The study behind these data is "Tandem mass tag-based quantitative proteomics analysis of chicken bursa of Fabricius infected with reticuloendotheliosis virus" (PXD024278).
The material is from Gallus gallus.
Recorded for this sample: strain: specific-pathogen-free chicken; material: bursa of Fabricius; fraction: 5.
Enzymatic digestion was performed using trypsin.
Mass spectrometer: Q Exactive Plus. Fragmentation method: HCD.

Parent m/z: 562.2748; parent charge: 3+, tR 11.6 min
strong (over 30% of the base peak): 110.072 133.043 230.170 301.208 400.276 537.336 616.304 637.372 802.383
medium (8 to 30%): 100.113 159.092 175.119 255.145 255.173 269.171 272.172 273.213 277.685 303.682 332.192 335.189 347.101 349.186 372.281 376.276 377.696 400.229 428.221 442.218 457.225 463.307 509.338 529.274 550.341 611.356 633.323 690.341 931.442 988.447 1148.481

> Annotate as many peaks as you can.
y1 +R (175.119), y2 +P (272.172), y3 +Q (400.229), y4 +E (529.274), y5 +S (616.304), y6 +W (802.383), y8 +GE (988.447), y9 +C(cam) (1148.481), b1 +(tmt)-A (301.208), b2 +V (400.276), b3 +H (537.336), b3^2 (269.171), b4^2 +C(cam) (349.186), b5^2 +G (377.696), b6^2 +E (442.218), y2-17 (255.145), a1 (273.213), a2 (372.281), a3 (509.338), int C(cam)GE (347.101), immonium H (110.072), immonium C(cam) (133.043), immonium W (159.092), whole tag (230.170)

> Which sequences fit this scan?
#1 (tmt)-AVHC(cam)GEWSEQPR [0.99]

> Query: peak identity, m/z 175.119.
The signal at m/z 175.119 is annotated y1: the last residue (R), charge 1+.

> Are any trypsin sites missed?
There are none.

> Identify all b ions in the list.
b1, b2, b3, b4, b5 and b6.

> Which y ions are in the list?
y1, y2, y3, y4, y5, y6, y8 and y9.